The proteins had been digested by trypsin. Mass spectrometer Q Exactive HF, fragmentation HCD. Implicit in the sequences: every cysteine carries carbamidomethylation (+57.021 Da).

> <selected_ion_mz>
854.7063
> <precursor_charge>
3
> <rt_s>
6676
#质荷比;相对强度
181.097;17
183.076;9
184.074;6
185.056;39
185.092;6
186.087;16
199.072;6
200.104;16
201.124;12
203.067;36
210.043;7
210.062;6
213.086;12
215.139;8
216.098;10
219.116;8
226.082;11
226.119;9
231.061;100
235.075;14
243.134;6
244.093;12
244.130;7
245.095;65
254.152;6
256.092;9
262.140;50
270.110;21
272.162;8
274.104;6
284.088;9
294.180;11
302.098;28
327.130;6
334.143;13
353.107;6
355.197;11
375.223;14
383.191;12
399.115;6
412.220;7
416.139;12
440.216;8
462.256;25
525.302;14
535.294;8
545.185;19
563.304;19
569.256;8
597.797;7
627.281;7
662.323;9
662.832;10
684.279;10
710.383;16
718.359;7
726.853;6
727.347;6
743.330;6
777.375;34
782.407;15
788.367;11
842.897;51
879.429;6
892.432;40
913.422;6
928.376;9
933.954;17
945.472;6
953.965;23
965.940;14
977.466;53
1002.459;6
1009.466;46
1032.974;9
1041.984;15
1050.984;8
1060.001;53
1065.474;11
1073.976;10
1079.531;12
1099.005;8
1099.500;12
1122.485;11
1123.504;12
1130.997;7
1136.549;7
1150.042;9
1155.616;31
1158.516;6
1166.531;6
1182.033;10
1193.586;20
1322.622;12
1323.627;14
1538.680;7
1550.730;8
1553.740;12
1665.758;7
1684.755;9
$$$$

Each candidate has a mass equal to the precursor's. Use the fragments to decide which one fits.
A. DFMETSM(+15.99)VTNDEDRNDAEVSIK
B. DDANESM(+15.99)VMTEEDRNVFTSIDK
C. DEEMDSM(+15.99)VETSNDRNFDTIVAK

Best fit: B

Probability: 99%
Explained peaks: 186.087 internal AN, 201.124 internal SI, 203.067 a2, 216.098 internal NE-28, 226.082 internal NE-18, 231.061 b2, 235.075 internal SM(+15.99), 244.093 internal NE, 244.130 y2-18, 262.140 y2, 274.104 a3, 284.088 b3-18, 302.098 b3, 334.143 internal SM(+15.99)V, 375.223 y3, 399.115 b4-17, 416.139 b4, 462.256 y4, 545.185 b5, 563.304 y5, 662.323 y11^2+, 710.383 y6, 726.853 y12^2+, 777.375 y13^2+, 842.897 y14^2+, 892.432 y15^2+, 933.954 y16-64^2+, 965.940 y16^2+, 977.466 y17-64^2+, 1009.466 y17^2+, 1041.984 y18-64^2+, 1065.474 y18-17^2+, 1073.976 y18^2+, 1099.005 y19-64^2+, 1099.500 y19-64^2+ isotope, 1122.485 y19-17^2+, 1130.997 y19^2+, 1166.531 y20^2+, 1553.740 y13